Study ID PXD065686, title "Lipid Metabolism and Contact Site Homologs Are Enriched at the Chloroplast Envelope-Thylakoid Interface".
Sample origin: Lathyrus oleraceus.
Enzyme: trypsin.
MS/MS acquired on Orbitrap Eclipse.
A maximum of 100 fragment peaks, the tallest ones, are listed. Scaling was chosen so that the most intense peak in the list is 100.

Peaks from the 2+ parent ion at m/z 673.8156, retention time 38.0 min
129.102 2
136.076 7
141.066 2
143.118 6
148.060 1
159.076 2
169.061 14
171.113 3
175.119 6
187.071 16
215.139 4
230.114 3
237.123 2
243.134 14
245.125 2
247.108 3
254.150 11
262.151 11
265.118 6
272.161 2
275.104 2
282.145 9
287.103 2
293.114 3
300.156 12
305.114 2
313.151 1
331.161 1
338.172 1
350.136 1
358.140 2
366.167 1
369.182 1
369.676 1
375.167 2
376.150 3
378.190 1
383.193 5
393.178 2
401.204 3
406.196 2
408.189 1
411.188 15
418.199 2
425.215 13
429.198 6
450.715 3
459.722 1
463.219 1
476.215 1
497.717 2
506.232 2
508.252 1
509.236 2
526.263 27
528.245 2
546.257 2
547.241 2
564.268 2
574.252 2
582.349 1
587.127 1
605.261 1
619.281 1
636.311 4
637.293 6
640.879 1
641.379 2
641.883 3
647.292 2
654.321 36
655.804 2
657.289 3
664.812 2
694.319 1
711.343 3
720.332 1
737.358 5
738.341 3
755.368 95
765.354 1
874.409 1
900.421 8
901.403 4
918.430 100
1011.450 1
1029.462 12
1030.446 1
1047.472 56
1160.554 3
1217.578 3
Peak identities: 175.119: y(1), 262.151: y(2), 425.215: y(3), 526.263: y(4), 654.321: y(5), 755.368: y(6), 378.190: y(6)²⁺, 918.430: y(7), 459.722: y(7)²⁺, 1047.472: y(8), 1160.554: y(9), 1217.578: y(10), 187.071: b(2), 300.156: b(3), 429.198: b(4), 245.125: y(2)-NH3, 408.189: y(3)-NH3, 508.252: y(4)-H2O, 509.236: y(4)-NH3, 636.311: y(5)-H2O, 637.293: y(5)-NH3, 737.358: y(6)-H2O, 738.341: y(6)-NH3, 369.182: y(6)-H2O²⁺, 369.676: y(6)-NH3²⁺, 900.421: y(7)-H2O, 901.403: y(7)-NH3, 450.715: y(7)-H2O²⁺, 1029.462: y(8)-H2O, 1030.446: y(8)-NH3, 169.061: b(2)-H2O, 282.145: b(3)-H2O, 411.188: b(4)-H2O, 574.252: b(5)-H2O, 159.076: a(2), 272.161: a(3), 401.204: a(4), 664.812: precursor-H2O²⁺, 143.118: internal GL-CO, 171.113: internal GL, 215.139: internal LE-CO, 230.114: internal TQ, 237.123: internal YT-CO, 243.134: internal LE, 247.108: internal YT-H2O, 265.118: internal YT, 275.104: internal EY-H2O, 293.114: internal EY, 313.151: internal TQT-H2O, 331.161: internal TQT, 375.167: internal YTQ-H2O, 393.178: internal YTQ, 406.196: internal LEY, 463.219: internal GLEY, 136.076: immonium Y
Proposed sequence: EGLEYTQTYSR
Match probability: 99%
Modifications: none | Protein match: DNA gyrase subunit B (KIW84_032669, A0A9D4XYK5)